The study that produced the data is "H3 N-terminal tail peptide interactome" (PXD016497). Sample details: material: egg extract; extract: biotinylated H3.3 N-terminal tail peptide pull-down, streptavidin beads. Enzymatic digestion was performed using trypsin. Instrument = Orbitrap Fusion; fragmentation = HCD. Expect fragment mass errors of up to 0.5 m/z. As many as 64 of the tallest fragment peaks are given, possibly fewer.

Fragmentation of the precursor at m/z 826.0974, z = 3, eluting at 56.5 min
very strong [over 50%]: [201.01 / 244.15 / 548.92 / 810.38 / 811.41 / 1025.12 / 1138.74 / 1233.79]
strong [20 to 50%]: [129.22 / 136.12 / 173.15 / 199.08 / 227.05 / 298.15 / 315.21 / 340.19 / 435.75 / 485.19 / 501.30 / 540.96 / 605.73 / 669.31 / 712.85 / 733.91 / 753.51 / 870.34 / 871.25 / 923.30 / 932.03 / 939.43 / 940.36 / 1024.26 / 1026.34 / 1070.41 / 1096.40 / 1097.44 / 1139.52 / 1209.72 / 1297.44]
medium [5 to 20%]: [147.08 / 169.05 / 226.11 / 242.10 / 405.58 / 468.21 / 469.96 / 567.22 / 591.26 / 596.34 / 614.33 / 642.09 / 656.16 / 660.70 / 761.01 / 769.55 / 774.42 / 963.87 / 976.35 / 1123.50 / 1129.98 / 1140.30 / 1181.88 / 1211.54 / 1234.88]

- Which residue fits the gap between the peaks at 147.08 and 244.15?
  The step is 97.07; proline (P) has residue mass 97.05 and matches it.

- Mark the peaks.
  y1 +K	147.08
y2 +P	244.15
y3 +A	315.21
y5 +SV	501.30
y6 +L	614.33
y8 +PV	810.38
y9 +E	939.43
y11(2+) +IQ	591.26
y21(2+)	1138.74
b2 +AE	201.01
b10	1070.41
b14(2+)	769.55
b17(2+) +EPV	932.03
y2-18	226.11
y6-18	596.34
a2	173.15
b3 or y3-17	298.15
y9 iso1	940.36

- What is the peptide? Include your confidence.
  AEPMTSRAPEPEIQEPVLSVAPK [98%]